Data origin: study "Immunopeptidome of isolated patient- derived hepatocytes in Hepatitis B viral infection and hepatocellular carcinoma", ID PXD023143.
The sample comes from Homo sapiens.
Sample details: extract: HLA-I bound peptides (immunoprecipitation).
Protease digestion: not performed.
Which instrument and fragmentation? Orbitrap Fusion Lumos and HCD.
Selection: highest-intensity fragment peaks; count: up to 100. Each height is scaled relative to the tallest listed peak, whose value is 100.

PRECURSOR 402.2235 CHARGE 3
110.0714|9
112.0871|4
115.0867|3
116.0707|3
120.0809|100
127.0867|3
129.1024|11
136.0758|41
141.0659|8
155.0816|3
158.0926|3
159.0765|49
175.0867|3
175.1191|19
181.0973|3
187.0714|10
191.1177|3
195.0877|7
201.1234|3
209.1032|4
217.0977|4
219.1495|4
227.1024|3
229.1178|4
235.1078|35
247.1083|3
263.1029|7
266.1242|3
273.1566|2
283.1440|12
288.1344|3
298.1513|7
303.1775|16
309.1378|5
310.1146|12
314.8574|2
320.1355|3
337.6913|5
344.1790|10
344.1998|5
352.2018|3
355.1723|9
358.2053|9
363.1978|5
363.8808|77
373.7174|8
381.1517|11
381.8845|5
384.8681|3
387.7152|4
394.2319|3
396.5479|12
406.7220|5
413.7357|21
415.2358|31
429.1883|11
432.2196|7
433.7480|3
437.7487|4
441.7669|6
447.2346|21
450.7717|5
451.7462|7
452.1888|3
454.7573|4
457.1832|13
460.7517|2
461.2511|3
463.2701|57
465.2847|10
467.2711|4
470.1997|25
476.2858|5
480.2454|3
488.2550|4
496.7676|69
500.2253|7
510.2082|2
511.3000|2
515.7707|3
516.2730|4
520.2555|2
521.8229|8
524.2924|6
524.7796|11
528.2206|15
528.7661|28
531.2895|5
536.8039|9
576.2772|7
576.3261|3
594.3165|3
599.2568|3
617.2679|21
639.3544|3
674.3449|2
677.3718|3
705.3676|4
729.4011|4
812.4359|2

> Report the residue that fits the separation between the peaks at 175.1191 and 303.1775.
Measured gap 128.0584 versus residue mass 128.0586: a match to glutamine (Q).

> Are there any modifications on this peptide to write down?
Negative.

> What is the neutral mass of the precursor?
1203.649 Da, found by subtracting 1.00728 from the m/z and multiplying the difference by 3.

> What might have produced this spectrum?
1. DFVRRVEQR, probability 99%

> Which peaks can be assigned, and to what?
ion	m/z
Imm-R-NH3	112.0871
Imm-F	120.0809
y1-NH3	158.0926
y1	175.1191
a2	235.1078
b2	263.1029
y2	303.1775
y7 3+	314.8574
b5 2+	337.6913
y5 2+	344.1998
y8 3+	363.8808
precursor-NH3 3+	396.5479
y6-NH3 2+	413.7357
y3	432.2196
b7 2+	451.7462
y7-NH3 2+	463.2701
b8 2+	515.7707
b8 2+ isotope	516.2730
y4	531.2895
y8-NH3 2+	536.8039